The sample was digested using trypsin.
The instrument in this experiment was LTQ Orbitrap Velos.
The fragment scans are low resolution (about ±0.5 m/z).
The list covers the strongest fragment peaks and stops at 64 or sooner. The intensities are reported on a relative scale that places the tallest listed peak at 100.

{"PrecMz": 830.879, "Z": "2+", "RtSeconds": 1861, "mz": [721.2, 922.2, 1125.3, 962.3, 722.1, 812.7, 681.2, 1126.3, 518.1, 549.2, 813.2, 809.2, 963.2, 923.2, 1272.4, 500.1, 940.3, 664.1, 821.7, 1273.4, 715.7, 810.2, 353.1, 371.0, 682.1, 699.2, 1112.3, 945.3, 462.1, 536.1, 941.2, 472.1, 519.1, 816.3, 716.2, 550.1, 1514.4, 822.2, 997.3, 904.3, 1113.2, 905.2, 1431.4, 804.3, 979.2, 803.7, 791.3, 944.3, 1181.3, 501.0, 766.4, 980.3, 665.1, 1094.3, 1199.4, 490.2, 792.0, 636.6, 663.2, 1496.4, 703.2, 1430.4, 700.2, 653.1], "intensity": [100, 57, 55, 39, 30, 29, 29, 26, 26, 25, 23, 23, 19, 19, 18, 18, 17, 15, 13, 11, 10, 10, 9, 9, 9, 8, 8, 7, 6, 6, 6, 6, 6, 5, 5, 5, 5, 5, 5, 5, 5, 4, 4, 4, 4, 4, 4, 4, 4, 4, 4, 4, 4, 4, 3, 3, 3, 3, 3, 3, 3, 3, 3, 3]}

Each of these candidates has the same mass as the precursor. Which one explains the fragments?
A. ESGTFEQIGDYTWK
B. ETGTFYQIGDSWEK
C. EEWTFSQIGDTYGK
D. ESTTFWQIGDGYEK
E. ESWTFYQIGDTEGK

Answer: B

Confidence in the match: very high
Peak assignments: 462.1 is y3; 549.2 is y4; 664.1 is y5; 721.2 is y6; 962.3 is y8; 1125.3 is y9; 1272.4 is y10; 636.6 is y10^2; 1430.4 is y12; 715.7 is y12^2; 766.4 is y13^2; 536.1 is b5; 699.2 is b6; 940.3 is b8; 997.3 is b9; 1112.3 is b10; 1199.4 is b11; 1514.4 is b13; 703.2 is y6-H2O; 816.3 is y7-H2O; 944.3 is y8-H2O; 945.3 is y8-NH3; 371.0 is b4-H2O; 518.1 is b5-H2O; 681.2 is b6-H2O; 809.2 is b7-H2O; 922.2 is b8-H2O; 979.2 is b9-H2O; 1094.3 is b10-H2O; 1181.3 is b11-H2O; 1496.4 is b13-H2O; 821.7 is prec-H2O^2; 550.1 is y4 iso1; 665.1 is y5 iso1; 682.1 is b6-H2O iso1; 700.2 is b6 iso1; 722.1 is y6 iso1; 941.2 is b8 iso1; 963.2 is y8 iso1; 1113.2 is b10 iso1; 1126.3 is y9 iso1; 1273.4 is y10 iso1